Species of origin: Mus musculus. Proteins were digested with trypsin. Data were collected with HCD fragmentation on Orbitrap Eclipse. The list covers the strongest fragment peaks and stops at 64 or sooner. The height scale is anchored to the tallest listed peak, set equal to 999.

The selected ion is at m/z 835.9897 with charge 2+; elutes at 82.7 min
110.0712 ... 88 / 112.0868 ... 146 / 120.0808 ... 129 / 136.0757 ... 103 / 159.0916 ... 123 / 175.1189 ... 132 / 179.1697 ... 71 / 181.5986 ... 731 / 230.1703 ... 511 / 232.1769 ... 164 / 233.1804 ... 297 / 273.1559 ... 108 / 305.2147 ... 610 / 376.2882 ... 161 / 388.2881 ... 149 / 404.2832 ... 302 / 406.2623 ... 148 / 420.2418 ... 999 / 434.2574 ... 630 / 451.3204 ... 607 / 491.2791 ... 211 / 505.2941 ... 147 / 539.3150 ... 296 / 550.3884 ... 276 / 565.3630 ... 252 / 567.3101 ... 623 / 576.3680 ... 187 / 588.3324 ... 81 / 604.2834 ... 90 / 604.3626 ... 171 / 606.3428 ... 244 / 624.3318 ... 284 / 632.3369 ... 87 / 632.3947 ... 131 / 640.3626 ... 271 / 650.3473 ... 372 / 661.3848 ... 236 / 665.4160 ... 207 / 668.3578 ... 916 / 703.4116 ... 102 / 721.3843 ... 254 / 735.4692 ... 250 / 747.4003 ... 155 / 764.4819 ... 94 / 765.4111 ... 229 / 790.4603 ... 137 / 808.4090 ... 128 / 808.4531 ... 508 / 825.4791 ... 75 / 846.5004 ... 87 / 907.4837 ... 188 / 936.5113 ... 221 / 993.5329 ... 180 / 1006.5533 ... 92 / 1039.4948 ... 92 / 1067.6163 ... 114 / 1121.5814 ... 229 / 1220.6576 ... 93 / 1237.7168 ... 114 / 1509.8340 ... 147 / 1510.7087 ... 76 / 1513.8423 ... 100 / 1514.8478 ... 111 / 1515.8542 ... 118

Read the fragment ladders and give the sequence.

Neutral mass 1669.965 Da (precursor m/z 835.9897, 2+).

y series, read from the C-terminus, beginning at water plus a proton (19.018):
y1 451.3204: +432.3026 = K(+304.21)
y2 565.3630: +114.0426 = N
y4 735.4692: +170.1062 = possibly A + V, or G + L/I
y? 1067.6163: +332.1471 = a stretch that the mass alone does not identify
y? 1237.7168: +170.1005 = possibly A + V, or G + L/I
The gap from the last y ion to the whole peptide (MH+) is 433.26, which corresponds to E with the terminal +304.21

Start at 1.007 (a proton) and follow the b series from the N-terminus:
b1 434.2574: +433.2501 = E with the terminal +304.21
b2 491.2791: +57.0217 = G
b3 604.3626: +113.0835 = L/I
b4 661.3848: +57.0222 = G
b5 808.4531: +147.0683 = F
b6 936.5113: +128.0582 = Q
b7 993.5329: +57.0216 = G
b9 1220.6576: +227.1247 = possibly A + R, or L/I + N, or Q + V
Delta mass, final b ion to full peptide (MH+ minus water): 432.30 = K(+304.21)

Given the precursor mass, the b ion at 993.5329 and the y ion at 565.3630 break bonds that are 113.08 apart: L/I

Match: [+304.2071]-EGLGFQGLNK[+304.2071], calculated mass 1669.965 Da. Note that the steps do not separate L from I.

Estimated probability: 99%
Annotation: Imm-F at 120.0808; tag ion at 305.2147; a1 at 406.2623; b1 at 434.2574; y1 at 451.3204; b2 at 491.2791; y2 at 565.3630; a3 at 576.3680; b3 at 604.3626; b4 at 661.3848; y4 at 735.4692; b5 at 808.4531; y5-NH3 at 846.5004; b6 at 936.5113; b7 at 993.5329; y7 at 1067.6163; b9 at 1220.6576; y9 at 1237.7168